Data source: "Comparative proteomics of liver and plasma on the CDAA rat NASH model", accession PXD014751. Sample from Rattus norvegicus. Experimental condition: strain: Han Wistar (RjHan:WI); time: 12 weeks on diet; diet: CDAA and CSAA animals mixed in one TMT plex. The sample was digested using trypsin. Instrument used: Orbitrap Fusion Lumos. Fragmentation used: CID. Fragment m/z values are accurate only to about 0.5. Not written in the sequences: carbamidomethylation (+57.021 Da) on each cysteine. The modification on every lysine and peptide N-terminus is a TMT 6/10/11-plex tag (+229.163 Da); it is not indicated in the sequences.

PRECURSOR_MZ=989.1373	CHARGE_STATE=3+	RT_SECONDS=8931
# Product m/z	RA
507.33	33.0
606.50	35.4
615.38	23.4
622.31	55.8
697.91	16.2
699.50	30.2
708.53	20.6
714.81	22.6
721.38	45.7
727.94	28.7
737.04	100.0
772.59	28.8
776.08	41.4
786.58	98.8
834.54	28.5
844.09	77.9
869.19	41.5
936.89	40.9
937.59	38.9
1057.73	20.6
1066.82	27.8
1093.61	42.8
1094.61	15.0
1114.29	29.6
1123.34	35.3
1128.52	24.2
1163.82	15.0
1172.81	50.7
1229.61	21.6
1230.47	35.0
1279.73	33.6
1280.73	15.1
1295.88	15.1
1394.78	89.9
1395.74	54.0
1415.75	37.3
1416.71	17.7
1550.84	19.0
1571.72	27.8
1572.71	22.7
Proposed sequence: HTQENCETWGVN[Deamidated]GETGTLVDMK (98%)
Error: -3.3 ppm
Explained intensity: 89%
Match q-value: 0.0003
Source protein: T-complex protein 1 subunit gamma (Cct3, Q6P502)
Position in protein: 470-491
Organism: Rattus norvegicus
Order not fixed by the main ion series: H1-E7, G13-E14, T15-T17
Labelled peaks:
b10++	737.04
b11++	786.58
y11+	1394.78
b12++	844.09
y3+	622.31
y11+ iso1	1395.74
b19++	1172.81
y4+	721.38
y8+	1093.61
y14++	869.19
y13++	776.08
b14++	936.89
b9+	1415.75
b18++	1123.34
b20++	1230.47
y10+	1279.73
y2+	507.33
b18-H2O++	1114.29
b10-H2O++	727.94
y5+	834.54
b17++	1066.82
b11+	1571.72
b7+	1128.52
b8++	615.38
b11+ iso1	1572.71
b8+	1229.61
b17-H2O++	1057.73
b9++	708.53
y13+	1550.84
b9+ iso1	1416.71
y11++	697.91
b21++	1295.88
y10+ iso1	1280.73
b19-H2O++	1163.82
y8+ iso1	1094.61